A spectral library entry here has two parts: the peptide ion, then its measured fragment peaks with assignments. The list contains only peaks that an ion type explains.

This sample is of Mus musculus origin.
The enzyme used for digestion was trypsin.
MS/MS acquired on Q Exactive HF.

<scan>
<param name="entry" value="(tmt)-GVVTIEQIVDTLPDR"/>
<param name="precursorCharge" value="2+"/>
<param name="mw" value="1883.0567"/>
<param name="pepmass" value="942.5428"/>
<ms2>
  <pt mz="101.072" int="10" label="Q immonium"/>
  <pt mz="102.055" int="10" label="E immonium"/>
  <pt mz="112.087" int="10" label="R-NH3 immonium"/>
  <pt mz="158.093" int="10" label="y1-NH3+"/>
  <pt mz="175.119" int="85" label="y1+"/>
  <pt mz="185.092" int="6" label="PD-CO internal"/>
  <pt mz="187.144" int="7" label="TI-CO internal"/>
  <pt mz="213.087" int="13" label="PD internal"/>
  <pt mz="215.139" int="6" label="TI internal"/>
  <pt mz="230.113" int="10" label="EQ-CO internal"/>
  <pt mz="230.170" int="100" label="tag ion"/>
  <pt mz="240.098" int="9" label="EQ-H2O internal"/>
  <pt mz="243.134" int="6" label="IE internal"/>
  <pt mz="258.109" int="10" label="EQ internal"/>
  <pt mz="259.196" int="9" label="a1+"/>
  <pt mz="273.120" int="8" label="y2-NH3+"/>
  <pt mz="287.192" int="49" label="b1+"/>
  <pt mz="358.265" int="50" label="a2+"/>
  <pt mz="370.172" int="44" label="y3-NH3+"/>
  <pt mz="371.195" int="6" label="IEQ internal"/>
  <pt mz="386.260" int="59" label="b2+"/>
  <pt mz="387.199" int="20" label="y3+"/>
  <pt mz="457.331" int="13" label="a3+"/>
  <pt mz="485.329" int="41" label="b3+"/>
  <pt mz="500.284" int="10" label="y4+"/>
  <pt mz="568.365" int="11" label="b4-H2O+"/>
  <pt mz="586.378" int="44" label="b4+"/>
  <pt mz="601.331" int="78" label="y5+"/>
  <pt mz="699.461" int="23" label="b5+"/>
  <pt mz="716.359" int="6" label="y6+"/>
  <pt mz="828.504" int="23" label="b6+"/>
  <pt mz="956.564" int="27" label="b7+"/>
  <pt mz="1056.574" int="10" label="y9+"/>
  <pt mz="1069.643" int="8" label="b8+"/>
  <pt mz="1185.608" int="8" label="y10+"/>
  <pt mz="1283.738" int="6" label="b10+"/>
</ms2>
</scan>
Confidence: 99%

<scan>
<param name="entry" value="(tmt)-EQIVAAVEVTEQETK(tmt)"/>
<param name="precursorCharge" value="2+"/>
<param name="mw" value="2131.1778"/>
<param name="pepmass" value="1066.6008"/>
<ms2>
  <pt mz="101.071" int="3" label="Q immonium"/>
  <pt mz="171.113" int="3" label="VA internal"/>
  <pt mz="201.124" int="3" label="VT internal"/>
  <pt mz="214.155" int="3" label="QI-CO internal"/>
  <pt mz="229.118" int="4" label="VE internal"/>
  <pt mz="230.170" int="94" label="tag ion"/>
  <pt mz="242.150" int="6" label="QI internal"/>
  <pt mz="258.108" int="4" label="EQ internal"/>
  <pt mz="300.155" int="3" label="AVE internal"/>
  <pt mz="331.218" int="19" label="a1+"/>
  <pt mz="341.219" int="3" label="QIV internal"/>
  <pt mz="359.213" int="50" label="b1+"/>
  <pt mz="371.193" int="3" label="AAVE internal"/>
  <pt mz="376.276" int="39" label="y1+"/>
  <pt mz="459.277" int="19" label="a2+"/>
  <pt mz="477.324" int="34" label="y2+"/>
  <pt mz="487.272" int="100" label="b2+"/>
  <pt mz="572.362" int="39" label="a3+"/>
  <pt mz="588.358" int="4" label="y3-H2O+"/>
  <pt mz="600.356" int="70" label="b3+"/>
  <pt mz="606.367" int="14" label="y3+"/>
  <pt mz="671.430" int="8" label="a4+"/>
  <pt mz="699.425" int="54" label="b4+"/>
  <pt mz="716.416" int="4" label="y4-H2O+"/>
  <pt mz="734.426" int="15" label="y4+"/>
  <pt mz="742.468" int="3" label="a5+"/>
  <pt mz="770.462" int="47" label="b5+"/>
  <pt mz="813.506" int="3" label="a6+"/>
  <pt mz="841.500" int="37" label="b6+"/>
  <pt mz="863.469" int="9" label="y5+"/>
  <pt mz="940.568" int="14" label="b7+"/>
  <pt mz="964.517" int="14" label="y6+"/>
  <pt mz="1063.585" int="8" label="y7+"/>
  <pt mz="1069.611" int="15" label="b8+"/>
  <pt mz="1168.679" int="5" label="b9+"/>
  <pt mz="1192.628" int="9" label="y8+"/>
  <pt mz="1291.698" int="5" label="y9+"/>
  <pt mz="1362.735" int="6" label="y10+"/>
  <pt mz="1433.772" int="8" label="y11+"/>
  <pt mz="1532.842" int="5" label="y12+"/>
</ms2>
</scan>
Confidence: 99%

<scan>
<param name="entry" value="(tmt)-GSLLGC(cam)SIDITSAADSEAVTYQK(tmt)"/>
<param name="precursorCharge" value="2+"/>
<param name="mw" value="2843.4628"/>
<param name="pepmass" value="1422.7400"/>
<ms2>
  <pt mz="136.076" int="5" label="Y immonium"/>
  <pt mz="173.129" int="2" label="SL-CO internal"/>
  <pt mz="201.123" int="5" label="SL internal"/>
  <pt mz="230.170" int="100" label="tag ion"/>
  <pt mz="259.197" int="2" label="a1+"/>
  <pt mz="287.192" int="10" label="b1+"/>
  <pt mz="288.119" int="4" label="SEA internal"/>
  <pt mz="316.150" int="4" label="SID internal"/>
  <pt mz="346.228" int="14" label="a2+"/>
  <pt mz="356.213" int="2" label="b2-H2O+"/>
  <pt mz="374.224" int="46" label="b2+"/>
  <pt mz="376.276" int="53" label="y1+"/>
  <pt mz="403.147" int="4" label="ADSE internal"/>
  <pt mz="459.313" int="33" label="a3+"/>
  <pt mz="469.296" int="4" label="b3-H2O+"/>
  <pt mz="486.323" int="5" label="y2-H2O+"/>
  <pt mz="487.308" int="72" label="b3+"/>
  <pt mz="504.334" int="34" label="y2+"/>
  <pt mz="572.398" int="14" label="a4+"/>
  <pt mz="600.393" int="43" label="b4+"/>
  <pt mz="657.413" int="22" label="b5+"/>
  <pt mz="667.398" int="33" label="y3+"/>
  <pt mz="768.447" int="39" label="y4+"/>
  <pt mz="789.450" int="25" label="a6+"/>
  <pt mz="817.446" int="26" label="b6+"/>
  <pt mz="867.514" int="14" label="y5+"/>
  <pt mz="876.479" int="12" label="a7+"/>
  <pt mz="886.465" int="11" label="b7-H2O+"/>
  <pt mz="904.478" int="26" label="b7+"/>
  <pt mz="938.552" int="15" label="y6+"/>
  <pt mz="989.568" int="10" label="a8+"/>
  <pt mz="999.543" int="4" label="b8-H2O+"/>
  <pt mz="1017.561" int="10" label="b8+"/>
  <pt mz="1132.589" int="65" label="b9+"/>
  <pt mz="1154.626" int="15" label="y8+"/>
  <pt mz="1245.670" int="10" label="b10+"/>
  <pt mz="1269.652" int="5" label="y9+"/>
  <pt mz="1340.690" int="5" label="y10+"/>
  <pt mz="1346.723" int="7" label="b11+"/>
  <pt mz="1411.729" int="2" label="y11+"/>
  <pt mz="1433.745" int="2" label="b12+"/>
  <pt mz="1599.798" int="4" label="y13+"/>
  <pt mz="1712.882" int="2" label="y14+"/>
</ms2>
</scan>
Confidence: 99%

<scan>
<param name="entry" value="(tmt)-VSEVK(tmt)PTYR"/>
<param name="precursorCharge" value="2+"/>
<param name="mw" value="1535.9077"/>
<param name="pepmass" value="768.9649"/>
<ms2>
  <pt mz="112.087" int="4" label="R-NH3 immonium"/>
  <pt mz="158.093" int="4" label="y1-NH3+"/>
  <pt mz="175.119" int="23" label="y1+"/>
  <pt mz="230.170" int="100" label="tag ion"/>
  <pt mz="301.244" int="21" label="a1+"/>
  <pt mz="329.239" int="16" label="b1+"/>
  <pt mz="338.183" int="4" label="y2+"/>
  <pt mz="416.271" int="7" label="b2+"/>
  <pt mz="501.324" int="6" label="b5++"/>
  <pt mz="517.320" int="5" label="a3+"/>
  <pt mz="519.257" int="4" label="y4-NH3+"/>
  <pt mz="536.283" int="15" label="y4+"/>
  <pt mz="545.314" int="17" label="b3+"/>
  <pt mz="586.378" int="3" label="EVK(tmt) internal"/>
  <pt mz="600.376" int="3" label="b7++"/>
  <pt mz="616.390" int="3" label="a4+"/>
  <pt mz="644.382" int="9" label="b4+"/>
  <pt mz="673.409" int="9" label="SEVK(tmt) internal"/>
  <pt mz="760.451" int="13" label="precursor-NH3++"/>
  <pt mz="876.519" int="4" label="y5-NH3+"/>
  <pt mz="893.543" int="4" label="y5+"/>
  <pt mz="992.612" int="10" label="y6+"/>
  <pt mz="1001.642" int="7" label="b5+"/>
  <pt mz="1121.652" int="3" label="y7+"/>
  <pt mz="1191.660" int="4" label="y8-NH3+"/>
  <pt mz="1208.686" int="22" label="y8+"/>
</ms2>
</scan>
Confidence: 99%

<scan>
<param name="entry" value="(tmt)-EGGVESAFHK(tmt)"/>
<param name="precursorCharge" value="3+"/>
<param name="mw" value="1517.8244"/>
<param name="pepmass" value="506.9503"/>
<ms2>
  <pt mz="102.056" int="17" label="E immonium"/>
  <pt mz="110.072" int="100" label="H immonium"/>
  <pt mz="120.081" int="73" label="F immonium"/>
  <pt mz="230.171" int="69" label="tag ion"/>
  <pt mz="257.140" int="2" label="FH-CO internal"/>
  <pt mz="257.171" int="49" label="y2++"/>
  <pt mz="285.136" int="6" label="FH internal"/>
  <pt mz="330.705" int="6" label="y3++"/>
  <pt mz="331.219" int="9" label="a1+"/>
  <pt mz="359.214" int="14" label="b1+"/>
  <pt mz="376.276" int="95" label="y1+"/>
  <pt mz="416.235" int="6" label="b2+"/>
  <pt mz="445.262" int="6" label="a3+"/>
  <pt mz="473.256" int="53" label="b3+"/>
  <pt mz="513.336" int="49" label="y2+"/>
  <pt mz="544.330" int="35" label="a4+"/>
  <pt mz="572.326" int="46" label="b4+"/>
  <pt mz="660.405" int="13" label="y3+"/>
  <pt mz="673.373" int="11" label="a5+"/>
  <pt mz="701.368" int="50" label="b5+"/>
  <pt mz="760.407" int="10" label="a6+"/>
  <pt mz="770.389" int="24" label="b6-H2O+"/>
  <pt mz="788.400" int="41" label="b6+"/>
  <pt mz="831.441" int="11" label="a7+"/>
  <pt mz="841.427" int="7" label="b7-H2O+"/>
  <pt mz="859.435" int="17" label="b7+"/>
  <pt mz="978.511" int="5" label="a8+"/>
  <pt mz="1006.506" int="2" label="b8+"/>
</ms2>
</scan>
Confidence: 99%